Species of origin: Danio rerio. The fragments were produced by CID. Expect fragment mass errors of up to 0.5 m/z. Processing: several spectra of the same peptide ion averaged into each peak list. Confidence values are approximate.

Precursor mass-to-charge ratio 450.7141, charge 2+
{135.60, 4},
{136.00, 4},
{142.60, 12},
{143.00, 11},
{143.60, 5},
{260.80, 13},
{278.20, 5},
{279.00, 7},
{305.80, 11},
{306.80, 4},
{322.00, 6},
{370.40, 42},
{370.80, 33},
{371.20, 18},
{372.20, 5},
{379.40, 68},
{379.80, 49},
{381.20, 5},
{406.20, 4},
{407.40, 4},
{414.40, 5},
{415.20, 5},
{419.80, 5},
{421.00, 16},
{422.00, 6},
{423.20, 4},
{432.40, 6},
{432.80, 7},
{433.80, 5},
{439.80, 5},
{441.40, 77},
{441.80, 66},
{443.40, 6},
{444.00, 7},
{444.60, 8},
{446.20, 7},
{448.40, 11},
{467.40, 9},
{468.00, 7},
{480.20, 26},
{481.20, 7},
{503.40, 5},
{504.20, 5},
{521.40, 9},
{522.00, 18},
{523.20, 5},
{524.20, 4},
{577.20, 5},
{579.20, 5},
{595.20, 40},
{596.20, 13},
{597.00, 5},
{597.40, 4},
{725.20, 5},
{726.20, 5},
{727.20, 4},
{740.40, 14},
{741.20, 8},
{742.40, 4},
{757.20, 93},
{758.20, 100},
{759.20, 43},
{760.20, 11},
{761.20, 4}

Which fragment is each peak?
  136.00 imm(Y)
  143.00 b2+
  305.80 b3+
  322.00 y2+
  379.80 y6++
  421.00 b4+
  422.00 b4+ isotope
  441.40 precursor-H2O++
  480.20 y4+
  481.20 y4+ isotope
  504.20 b5-H2O+
  522.00 b5+
  577.20 y5-H2O+
  579.20 b6+
  595.20 y5+
  596.20 y5+ isotope
  758.20 y6+
  759.20 y6+ isotope

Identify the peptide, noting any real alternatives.
AAYDTGFR (prob. 99%)

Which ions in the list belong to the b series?
b2, b3, b4, b5 and b6.

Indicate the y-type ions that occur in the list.
y2, y4, y5 and y6.

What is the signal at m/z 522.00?
Peak at m/z 522.00, assigned b5+: the first 5 residues (AAYDT), charge 1+.

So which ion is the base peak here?
The identity of the m/z 758.20 peak is y6+: the last 6 residues (YDTGFR), charge 1+.